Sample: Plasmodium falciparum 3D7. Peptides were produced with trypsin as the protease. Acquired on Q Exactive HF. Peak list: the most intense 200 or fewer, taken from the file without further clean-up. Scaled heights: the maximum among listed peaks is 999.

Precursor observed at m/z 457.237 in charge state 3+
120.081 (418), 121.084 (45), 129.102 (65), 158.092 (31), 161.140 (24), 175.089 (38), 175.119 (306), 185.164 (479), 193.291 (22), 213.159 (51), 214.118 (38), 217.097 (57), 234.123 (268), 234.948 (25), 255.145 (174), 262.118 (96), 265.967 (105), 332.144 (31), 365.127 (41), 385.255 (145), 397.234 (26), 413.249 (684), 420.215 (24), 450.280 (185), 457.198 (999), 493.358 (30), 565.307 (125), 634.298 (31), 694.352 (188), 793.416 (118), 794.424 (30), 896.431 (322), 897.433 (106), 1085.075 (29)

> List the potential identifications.
1. LVNFCVEDFKR: 99%

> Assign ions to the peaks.
120.081	imm F
121.084	imm F 13C
158.092	y1-NH3
175.119	y1
185.164	a2
213.159	b2
214.118	int VN
234.123	int NF-CO
262.118	int NF
365.127	int NFC
450.280	y3
565.307	y4
694.352	y5
793.416	y6
794.424	y6 13C
896.431	y7
897.433	y7 13C